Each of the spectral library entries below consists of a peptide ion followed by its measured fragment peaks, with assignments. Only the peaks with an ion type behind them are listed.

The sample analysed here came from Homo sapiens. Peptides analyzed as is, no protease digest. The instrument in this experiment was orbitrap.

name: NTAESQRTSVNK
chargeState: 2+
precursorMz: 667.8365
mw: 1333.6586
|m/z|Intensität|Zuordnung|
|:---|:---|:---|
|129.1026|8|y1-H2O|
|130.0868|3|y1-NH3|
|147.1131|5|y1|
|188.1038|7|a2|
|198.0885|2|b2-H2O|
|216.0982|13|b2|
|244.1298|3|y2-NH3|
|261.1559|10|y2|
|269.1253|1|b3-H2O|
|287.1351|3|b3|
|548.2997|1|y5|
|560.2941|6|y10++|
|610.8176|4|y11++|
|658.8335|7|prec-H2O++|
|832.4663|1|y7|
|902.4656|2|y8-NH3|
|919.4993|9|y8|
|1030.5343|1|y9-H2O|
|1031.5082|1|y9-NH3|
|1046.5200|5|a10|
|1048.5366|11|y9|
|1074.5173|11|b10|
|1102.5485|2|y10-NH3|
|1119.5713|10|y10|
|1188.5734|5|b11|
|1334.6678|100|prec|
Probability: 0.99